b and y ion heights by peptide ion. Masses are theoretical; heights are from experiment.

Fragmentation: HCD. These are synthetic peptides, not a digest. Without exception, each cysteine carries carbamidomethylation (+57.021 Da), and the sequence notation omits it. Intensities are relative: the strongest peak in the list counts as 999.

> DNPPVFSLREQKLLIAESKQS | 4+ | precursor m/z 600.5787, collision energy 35
230.077 <999> = b2+
724.079 <560> = y19+++
649.315 <496> = y6+
691.728 <361> = y18+++
234.108 <349> = y2+
449.235 <293> = y4+
106.050 <222> = y1+
578.278 <183> = y5+
762.399 <181> = y7+
362.203 <173> = y3+
875.483 <110> = y8+
939.028 <96> = y16++
988.562 <85> = y17++
988.567 <85> = y9+
659.377 <70> = y17+++
626.355 <61> = y16+++
1037.089 <57> = y18++
865.494 <41> = y15++
327.130 <39> = b3+
381.703 <38> = y7++
577.332 <33> = y15+++
1085.615 <28> = y19++
325.161 <26> = y6++
687.385 <20> = y12++
548.321 <19> = y14+++
513.772 <13> = b9++

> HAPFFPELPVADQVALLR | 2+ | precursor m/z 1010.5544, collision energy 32
209.103 <999> = b2+
1420.816 <633> = y13+
1081.636 <473> = y10+
1812.005 <275> = y16+
600.293 <198> = b5+
699.451 <185> = y6+
1194.720 <95> = y11+
906.506 <91> = y16++
784.446 <81> = y14++
1567.884 <74> = y14+
453.224 <74> = b4+
710.912 <68> = y13++
175.119 <46> = y1+
939.472 <45> = b8+
1323.763 <43> = y12+
541.322 <38> = y10++
885.515 <38> = y8+
814.478 <30> = y7+
1714.953 <25> = y15+
942.025 <22> = y17++
984.584 <21> = y9+
472.324 <21> = y4+
288.203 <20> = y2+
597.864 <16> = y11++
826.388 <16> = b7+
571.393 <14> = y5+
401.287 <12> = y3+
697.346 <11> = b6+
1321.658 <10> = b12+
1883.043 <6> = y17+

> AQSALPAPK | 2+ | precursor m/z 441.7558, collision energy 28
683.409 <999> = y7+
200.103 <450> = b2+
412.255 <322> = y4+
147.113 <276> = y1+
244.166 <232> = y2+
596.377 <108> = y6+
287.135 <75> = b3+
525.340 <45> = y5+

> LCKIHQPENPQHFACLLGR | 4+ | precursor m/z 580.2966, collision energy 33
769.880 <999> = y13++
689.376 <840> = y6+
836.445 <723> = y7+
599.811 <555> = y10++
618.339 <502> = y5+
735.698 <418> = y18+++
973.504 <415> = y8+
682.355 <352> = y17+++
656.833 <281> = y11++
175.119 <234> = y1+
487.255 <229> = y8++
274.122 <222> = b2+
652.360 <204> = b5+
390.713 <193> = b6++
513.589 <192> = y13+++
1198.615 <190> = y10+
673.338 <165> = b11++
741.867 <150> = b12++
601.962 <147> = y15+++
780.419 <138> = b6+
560.782 <129> = b9++
902.439 <124> = y15++
402.217 <119> = b3+
345.224 <107> = y3+
458.309 <106> = y4+
232.140 <82> = y2+
326.684 <67> = b5++
639.656 <63> = y16+++
721.354 <62> = y12++

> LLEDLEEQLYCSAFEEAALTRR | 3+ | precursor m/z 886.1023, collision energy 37
227.175 <999> = b2+
972.468 <718> = y16++
787.375 <659> = y13++
175.119 <652> = y1+
1036.989 <633> = y17++
907.946 <581> = y15++
1093.531 <580> = y18++
1215.566 <526> = y20++
843.917 <437> = y14++
1151.044 <430> = y19++
471.245 <358> = b4+
705.843 <292> = y12++
687.426 <220> = y6+
625.828 <170> = y11++
816.469 <145> = y7+
356.218 <138> = b3+
582.312 <101> = y10++
546.793 <77> = y9++
1410.679 <68> = y12+
1272.108 <66> = y21++
1250.649 <62> = y11+
408.738 <59> = y7++
331.220 <53> = y2+
545.352 <51> = y4+
1573.743 <50> = y13+
1092.580 <50> = y9+
584.329 <48> = b5+
432.268 <45> = y3+
616.389 <44> = y5+
1163.617 <44> = y10+
945.511 <44> = y8+
344.217 <40> = y6++
473.259 <37> = y8++
713.372 <27> = b6+
308.698 <24> = y5++

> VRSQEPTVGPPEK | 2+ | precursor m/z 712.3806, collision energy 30
954.500 <999> = b9+
527.282 <732> = y5+
470.261 <613> = y4+
897.479 <500> = b8+
600.310 <419> = b5+
824.451 <371> = y8+
373.208 <220> = y3+
798.410 <199> = b7+
471.267 <197> = b4+
1277.648 <187> = b12+
477.754 <139> = b9++
147.113 <137> = y1+
626.351 <113> = y6+
1168.584 <101> = y11+
1051.553 <71> = b10+
697.363 <61> = b6+
256.177 <56> = b2+
953.494 <40> = y9+
526.280 <36> = b10++

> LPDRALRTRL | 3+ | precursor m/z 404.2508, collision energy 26
549.331 <999> = y9++
540.325 <292> = b9++
443.291 <217> = y7++
500.804 <195> = y8++
389.251 <86> = y3+
326.171 <79> = b3+
411.751 <73> = b7++
211.144 <65> = b2+
132.102 <50> = y1+
365.240 <44> = y6++
329.722 <16> = y5++

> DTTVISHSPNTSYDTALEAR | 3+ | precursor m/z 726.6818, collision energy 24
775.394 <999> = y7+
938.458 <628> = y8+
881.424 <534> = y16++
660.367 <502> = y6+
488.283 <421> = y4+
559.320 <400> = y5+
981.482 <335> = y18++
1025.490 <281> = y9+
930.958 <265> = y17++
217.082 <230> = b2+
375.199 <213> = y3+
577.278 <204> = b11++
824.882 <200> = y15++
417.198 <174> = b4+
246.156 <167> = y2+
1052.501 <146> = b10+
1240.580 <128> = y11+
318.130 <125> = b3+
841.405 <105> = b8+
810.363 <100> = b15++
620.794 <79> = y11++
469.733 <73> = y8++
1153.548 <72> = b11+
1126.537 <70> = y10+
781.366 <66> = y14++
1337.633 <62> = y12+
530.282 <57> = b5+
175.119 <57> = y1+
526.754 <49> = b10++
669.320 <47> = y12++
759.839 <46> = b14++
563.772 <37> = y10++
712.836 <36> = y13++
702.326 <35> = b13++
845.881 <32> = b16++
330.687 <28> = y6++
754.373 <25> = b7+
1424.665 <24> = y13+
1518.671 <21> = b14+
1403.644 <18> = b13+
617.314 <12> = b6+

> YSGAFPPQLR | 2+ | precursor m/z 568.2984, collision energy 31
610.367 <999> = y5+
757.436 <345> = y6+
885.494 <313> = y8+
305.687 <162> = y5++
972.526 <160> = y9+
308.124 <153> = b3+
513.314 <92> = y4+
251.103 <88> = b2+
175.119 <67> = y1+
379.161 <58> = b4+
828.473 <51> = y7+

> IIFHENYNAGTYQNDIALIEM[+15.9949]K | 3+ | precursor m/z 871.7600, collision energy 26
720.396 <999> = y6+
423.191 <832> = y3+
536.275 <786> = y4+
1062.550 <739> = y9+
649.359 <570> = y5+
1102.532 <484> = b9+
1031.495 <481> = b8+
294.148 <413> = y2+
917.452 <378> = b7+
1260.601 <375> = b11+
1190.609 <350> = y10+
948.507 <346> = y8+
833.480 <317> = y7+
1159.553 <295> = b10+
890.900 <233> = b15++
1160.566 <198> = b20++
754.388 <196> = b6+
551.769 <185> = b9++
1423.664 <166> = b12+
630.804 <154> = b11++
1353.672 <154> = y11+
227.175 <150> = b2+
640.345 <136> = b5+
516.251 <132> = b8++
677.340 <122> = y11++
147.113 <116> = y1+
580.280 <93> = b10++
982.961 <92> = b17++
595.808 <91> = y10++
947.442 <80> = b16++
511.303 <73> = b4+
712.336 <62> = b12++
1551.723 <61> = b13+
776.365 <60> = b13++
930.446 <50> = y16++
212.099 <41> = y3++
1039.503 <39> = b18++
1511.741 <37> = y13+
1454.720 <31> = y12+
756.374 <30> = y13++
531.779 <19> = y9++

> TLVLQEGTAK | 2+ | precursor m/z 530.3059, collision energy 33
215.139 <999> = b2+
845.473 <984> = y8+
746.404 <810> = y7+
633.320 <325> = y6+
147.113 <248> = y1+
314.207 <215> = b3+
505.262 <211> = y5+
376.219 <133> = y4+
218.150 <45> = y2+
319.198 <35> = y3+
373.706 <28> = y7++
423.240 <25> = y8++
958.557 <25> = y9+
427.292 <21> = b4+
317.164 <21> = y6++